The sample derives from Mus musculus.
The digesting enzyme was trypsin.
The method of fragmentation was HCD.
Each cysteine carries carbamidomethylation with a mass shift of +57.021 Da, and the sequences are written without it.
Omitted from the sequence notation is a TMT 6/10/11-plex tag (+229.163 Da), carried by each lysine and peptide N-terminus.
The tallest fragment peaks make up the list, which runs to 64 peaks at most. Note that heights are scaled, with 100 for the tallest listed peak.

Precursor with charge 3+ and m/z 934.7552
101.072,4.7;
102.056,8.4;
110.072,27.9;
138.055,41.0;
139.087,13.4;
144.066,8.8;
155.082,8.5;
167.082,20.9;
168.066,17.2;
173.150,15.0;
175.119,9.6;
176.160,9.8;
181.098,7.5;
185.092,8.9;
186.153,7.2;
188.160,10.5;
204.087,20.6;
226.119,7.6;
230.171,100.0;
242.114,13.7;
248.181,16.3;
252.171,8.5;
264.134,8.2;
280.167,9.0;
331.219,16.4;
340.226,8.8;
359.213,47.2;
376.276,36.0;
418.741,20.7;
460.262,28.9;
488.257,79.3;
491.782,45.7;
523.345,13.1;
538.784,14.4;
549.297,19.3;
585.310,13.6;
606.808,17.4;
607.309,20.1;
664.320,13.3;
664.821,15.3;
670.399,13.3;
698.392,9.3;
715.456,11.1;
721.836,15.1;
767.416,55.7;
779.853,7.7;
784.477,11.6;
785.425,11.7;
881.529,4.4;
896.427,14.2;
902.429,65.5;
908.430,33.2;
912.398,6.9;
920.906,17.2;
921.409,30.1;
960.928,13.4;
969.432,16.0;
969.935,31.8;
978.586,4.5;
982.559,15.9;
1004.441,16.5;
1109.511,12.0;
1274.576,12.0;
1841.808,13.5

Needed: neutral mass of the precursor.
2801.244 Da, from (m/z − 1.00728) × 3.

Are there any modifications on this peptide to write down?
Yes, record phosphorylation on S5.

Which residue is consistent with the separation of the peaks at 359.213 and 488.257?
The difference is 129.044, which corresponds to glutamate (E), residue mass 129.043.

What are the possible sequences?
{"EEPIS[Phospho]PPGEDDDDDSSERFK": 0.99}

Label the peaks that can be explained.
immonium E	102.056
cleaved tag	230.171
a1	331.219
y3(2+)	340.226
b1	359.213
y1	376.276
a2	460.262
b2	488.257
y6(2+)	491.782
y2	523.345
y7(2+)	549.297
b3	585.310
y8(2+)	606.808
y8(2+) 13C	607.309
y9(2+)	664.320
y9(2+) 13C	664.821
a4	670.399
b4	698.392
y10(2+)	721.836
b5-H3PO4	767.416
y14-NH3(2+)	912.398
y14(2+)	920.906
y14(2+) 13C	921.409
y15-NH3(2+)	960.928
y15(2+)	969.432
y15(2+) 13C	969.935
y6	982.559

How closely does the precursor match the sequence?
Calculation gives m/z 934.7514, hence an error of +4.1 ppm.

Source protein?
Metabotropic glutamate receptor 1 (Grm1, P97772), residues 1093 to 1112.

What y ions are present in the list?
y1, y2, y3, y6, y7, y8, y9, y10, y14 and y15.